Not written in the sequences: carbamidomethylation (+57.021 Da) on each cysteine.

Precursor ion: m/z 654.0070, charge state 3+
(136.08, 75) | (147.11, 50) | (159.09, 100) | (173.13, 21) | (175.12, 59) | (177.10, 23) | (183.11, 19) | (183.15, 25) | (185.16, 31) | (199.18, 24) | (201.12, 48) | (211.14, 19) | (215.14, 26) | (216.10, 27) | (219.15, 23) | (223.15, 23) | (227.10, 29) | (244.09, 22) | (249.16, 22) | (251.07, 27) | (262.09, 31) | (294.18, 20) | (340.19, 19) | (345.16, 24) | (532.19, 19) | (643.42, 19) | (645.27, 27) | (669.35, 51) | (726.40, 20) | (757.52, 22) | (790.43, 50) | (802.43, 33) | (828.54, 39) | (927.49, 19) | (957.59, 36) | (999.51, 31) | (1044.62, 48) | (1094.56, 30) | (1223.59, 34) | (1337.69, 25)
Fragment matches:
175.12 y1
802.43 y6
1094.56 y8
1223.59 y9
244.09 b2
216.10 a2
136.08 immonium Y
Potential peptides:
  NELGPLIEYEQEIEKR - 0.90
Modified residues: none | Formula: C86H138N22O30 | Calculated mass: 1958.9949 Da | Precursor mass error: +2.2 ppm | Bond coverage: 5 of 15 | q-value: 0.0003 | Observed mass: 1958.999 Da | Residues the ladder does not order: N1-E2, L3-I7, Y9-E10, Q11-K15

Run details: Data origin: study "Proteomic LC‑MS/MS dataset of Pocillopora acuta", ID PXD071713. Sample organism: Pocillopora acuta. Digestion: trypsin. MS2 spectra: HCD, acquired on Q Exactive HF.